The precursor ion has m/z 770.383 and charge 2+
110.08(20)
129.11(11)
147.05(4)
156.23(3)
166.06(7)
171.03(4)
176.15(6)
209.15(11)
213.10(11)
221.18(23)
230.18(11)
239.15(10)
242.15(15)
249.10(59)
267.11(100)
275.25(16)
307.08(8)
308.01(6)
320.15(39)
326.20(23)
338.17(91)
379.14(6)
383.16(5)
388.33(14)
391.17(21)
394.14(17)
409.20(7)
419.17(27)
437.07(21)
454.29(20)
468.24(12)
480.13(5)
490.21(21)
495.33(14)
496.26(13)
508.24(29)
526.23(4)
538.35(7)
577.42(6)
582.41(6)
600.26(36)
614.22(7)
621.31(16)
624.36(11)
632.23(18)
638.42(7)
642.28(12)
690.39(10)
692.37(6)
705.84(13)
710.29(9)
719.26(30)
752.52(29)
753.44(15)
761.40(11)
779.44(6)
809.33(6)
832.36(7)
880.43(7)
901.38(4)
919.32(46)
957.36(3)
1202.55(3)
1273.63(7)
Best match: EHAVAISLSHTSC(+57.02)K (confident, 99%)
Modified residues: carbamidomethylation on C13
Elemental formula: C64H106N20O22S
Calculated mass: 1538.7511 Da
Matched intensity: 63%
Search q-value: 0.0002
Order taken from the database: none
Fragment ions:
mz,ion
110.08,imm. H
129.11,y1-H2O
147.05,y1
239.15,a2
249.10,b2-H2O
267.11,b2
307.08,y2
320.15,b3-H2O
338.17,b3
394.14,y3
409.20,a4
419.17,b4-H2O
437.07,b4
480.13,a5
490.21,b5-H2O
495.33,y4
508.24,b5
614.22,y5-H2O
621.31,b6
632.23,y5
690.39,b7-H2O
705.84,y13^2
719.26,y6
761.40,precursor-H2O^2
832.36,y7
880.43,a9
901.38,y8-H2O
919.32,y8
1202.55,y11
1273.63,y12

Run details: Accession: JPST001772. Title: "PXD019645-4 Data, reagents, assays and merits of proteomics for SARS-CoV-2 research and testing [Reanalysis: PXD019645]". Cleaved with trypsin. MS instrument: Orbitrap Fusion Lumos. Low-resolution MS/MS; allow 0.5 m/z on fragment masses.